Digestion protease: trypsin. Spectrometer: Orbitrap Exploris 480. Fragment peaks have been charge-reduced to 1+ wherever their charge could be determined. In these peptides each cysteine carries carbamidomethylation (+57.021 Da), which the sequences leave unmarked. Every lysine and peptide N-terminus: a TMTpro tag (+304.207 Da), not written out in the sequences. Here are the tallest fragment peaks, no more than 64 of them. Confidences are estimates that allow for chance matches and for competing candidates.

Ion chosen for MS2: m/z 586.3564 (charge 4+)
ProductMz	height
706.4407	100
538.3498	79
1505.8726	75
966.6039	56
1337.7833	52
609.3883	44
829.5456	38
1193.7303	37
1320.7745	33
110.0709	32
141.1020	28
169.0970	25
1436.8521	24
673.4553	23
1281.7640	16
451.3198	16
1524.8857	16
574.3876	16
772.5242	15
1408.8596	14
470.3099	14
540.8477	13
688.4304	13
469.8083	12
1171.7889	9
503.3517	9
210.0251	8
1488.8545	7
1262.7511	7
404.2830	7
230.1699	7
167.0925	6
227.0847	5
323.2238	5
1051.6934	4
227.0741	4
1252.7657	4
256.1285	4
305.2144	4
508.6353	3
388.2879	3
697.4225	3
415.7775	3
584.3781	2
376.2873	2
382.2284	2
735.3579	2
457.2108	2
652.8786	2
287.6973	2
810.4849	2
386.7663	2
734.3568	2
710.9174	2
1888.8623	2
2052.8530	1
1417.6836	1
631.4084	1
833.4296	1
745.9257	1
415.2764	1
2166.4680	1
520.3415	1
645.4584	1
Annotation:
451.3198,y1
538.3498,y2
609.3883,y3
706.4407,y4
404.2830,b1
503.3517,b2
574.3876,b3
673.4553,b4
772.5242,b5
829.5456,b6
966.6039,b7
1193.7303,b9
1337.7833,b11
1436.8521,b12
520.3415,y2-H2O
688.4304,y4-H2O
1262.7511,b10-H2O
1505.8726,b13-H2O
376.2873,a1
645.4584,a4
1408.8596,a12
141.1020,int PA-CO
169.0970,int PA
256.1285,int PAS
110.0709,imm H
305.2144,cleaved tag
First choice: VVAVVGHLNSGVSIPASK
Confidence: 99%
Modifications: only the fixed ones
Formula: C93[13C]14H182N24[15N]4O29
Error: -0.6 ppm
Intensity explained: 78%
Bond coverage: 14 of 17
Neutral mass: 2341.396 Da
Order taken from the database: L8-N9, S10-G11, S13-I14